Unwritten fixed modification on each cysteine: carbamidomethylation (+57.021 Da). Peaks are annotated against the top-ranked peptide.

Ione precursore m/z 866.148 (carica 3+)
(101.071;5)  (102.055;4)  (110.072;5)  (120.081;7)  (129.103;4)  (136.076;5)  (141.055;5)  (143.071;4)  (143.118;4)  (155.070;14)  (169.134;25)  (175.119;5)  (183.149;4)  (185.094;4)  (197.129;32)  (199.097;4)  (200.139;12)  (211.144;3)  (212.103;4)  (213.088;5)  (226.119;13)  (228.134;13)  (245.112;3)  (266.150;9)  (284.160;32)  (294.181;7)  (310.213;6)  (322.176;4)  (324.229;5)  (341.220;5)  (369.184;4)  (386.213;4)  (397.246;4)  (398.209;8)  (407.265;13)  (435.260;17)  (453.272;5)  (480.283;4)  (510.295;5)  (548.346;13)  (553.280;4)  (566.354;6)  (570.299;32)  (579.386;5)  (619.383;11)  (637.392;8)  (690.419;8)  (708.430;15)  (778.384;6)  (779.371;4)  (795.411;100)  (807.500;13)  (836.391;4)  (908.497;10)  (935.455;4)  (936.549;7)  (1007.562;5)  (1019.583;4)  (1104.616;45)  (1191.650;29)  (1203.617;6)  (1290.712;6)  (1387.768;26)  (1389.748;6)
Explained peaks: 175.12 y1, 386.21 y3, 570.30 y5, 795.41 y7, 398.21 y7^2+, 908.50 y8, 1007.56 y9, 1104.62 y10, 1191.65 y11, 1290.71 y12, 1387.77 y13, 453.27 b4, 566.35 b5, 637.39 b6, 708.43 b7, 807.50 b8, 369.18 y3-17, 778.38 y7-17, 322.18 b3-18, 435.26 b4-18, 548.35 b5-18, 619.38 b6-18, 690.42 b7-18, 1019.58 b10-18, 102.06 a1, 169.13 int. PV-28, 183.15 int. PI-28, 185.09 int. SP, 197.13 int. PV, 211.14 int. PI, 212.10 int. PN, 226.12 int. PQ, 266.15 int. PVS-18, 284.16 int. PVS, 310.21 int. PVI, 324.23 int. PIL, 397.25 int. SPVI, 407.27 int. PVIP, 480.28 int. PVSPV, 579.39 int. PILLAA, 101.07 imm. Q
Proposed peptide: EPILLAAVETATPVSPVIPQPSPNR
Conf.: confident, 99%
Modifications: none | Molecular formula: C117H194N30O36 | Calculated mass: 2595.4272 Da | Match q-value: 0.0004

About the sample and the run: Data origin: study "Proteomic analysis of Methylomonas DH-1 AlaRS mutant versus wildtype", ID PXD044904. Sample: Methylomonas sp. Conditions of this sample: strain: DH-1; material: cells; medium: nitrate mineral salts medium with 20% methane. The sample was digested using trypsin. The fragmentation method was HCD, and the measurements were made on Q Exactive Plus.